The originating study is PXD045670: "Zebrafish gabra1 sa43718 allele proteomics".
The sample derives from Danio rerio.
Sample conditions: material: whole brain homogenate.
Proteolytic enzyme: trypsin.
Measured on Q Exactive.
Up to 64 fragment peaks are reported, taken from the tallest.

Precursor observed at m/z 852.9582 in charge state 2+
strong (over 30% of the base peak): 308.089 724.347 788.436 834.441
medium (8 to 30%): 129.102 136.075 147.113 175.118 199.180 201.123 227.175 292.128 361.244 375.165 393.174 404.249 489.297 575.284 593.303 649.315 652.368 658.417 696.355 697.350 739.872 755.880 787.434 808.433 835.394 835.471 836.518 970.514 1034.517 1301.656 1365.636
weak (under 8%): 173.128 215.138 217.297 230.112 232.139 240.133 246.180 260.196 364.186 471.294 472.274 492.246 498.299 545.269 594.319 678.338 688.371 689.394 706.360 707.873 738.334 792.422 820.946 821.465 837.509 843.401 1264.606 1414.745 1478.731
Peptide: IILTTEPM[Oxidation]KEEEKK
Estimated probability: 0.90
Other candidates: none close
Mods: oxidation on M8; Matched intensity: 19%; Precursor neutral mass: 1703.902 Da
Marked peaks: 129.10 y1-H2O, 147.11 y1, 199.18 a2, 227.18 b2, 404.25 y3, 707.87 y12-CH4SO++, 739.87 y12++, 970.51 y8-CH4SO, 1034.52 y8, 1264.61 y10, 1301.66 b11, 1414.75 y12-CH4SO, 1478.73 y12